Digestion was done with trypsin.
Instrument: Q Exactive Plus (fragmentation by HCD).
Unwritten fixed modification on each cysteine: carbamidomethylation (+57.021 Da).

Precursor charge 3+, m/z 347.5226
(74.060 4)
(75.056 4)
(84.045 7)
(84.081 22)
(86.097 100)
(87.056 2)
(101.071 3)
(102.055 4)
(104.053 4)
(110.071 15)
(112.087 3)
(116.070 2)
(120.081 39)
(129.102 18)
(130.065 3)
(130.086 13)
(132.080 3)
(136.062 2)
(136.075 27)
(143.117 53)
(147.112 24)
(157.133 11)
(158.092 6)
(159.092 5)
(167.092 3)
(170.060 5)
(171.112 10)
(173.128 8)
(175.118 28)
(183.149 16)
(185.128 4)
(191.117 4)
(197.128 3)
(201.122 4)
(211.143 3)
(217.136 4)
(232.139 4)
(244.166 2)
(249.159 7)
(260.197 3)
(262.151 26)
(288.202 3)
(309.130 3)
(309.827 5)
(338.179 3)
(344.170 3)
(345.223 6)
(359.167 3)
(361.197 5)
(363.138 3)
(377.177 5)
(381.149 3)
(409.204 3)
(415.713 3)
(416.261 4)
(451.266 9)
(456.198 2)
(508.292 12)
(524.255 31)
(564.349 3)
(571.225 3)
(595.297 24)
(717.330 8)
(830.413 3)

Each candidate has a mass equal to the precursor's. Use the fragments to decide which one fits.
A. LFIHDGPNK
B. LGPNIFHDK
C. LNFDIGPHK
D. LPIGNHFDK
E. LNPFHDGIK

It's D: LPIGNHFDK.

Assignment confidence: secure
What each peak is:
147.112 → y1
74.060 → y1++
409.204 → y3
717.330 → y6
359.167 → y6++
830.413 → y7
415.713 → y7++
309.827 → y8+++
211.143 → b2
129.102 → y1-H2O
130.086 → y1-NH3
183.149 → a2
309.130 → int. GNH
456.198 → int. GNHF
84.081 → imm(K-NH3)
86.097 → imm(L/I)
87.056 → imm(N)
110.071 → imm(H)
120.081 → imm(F)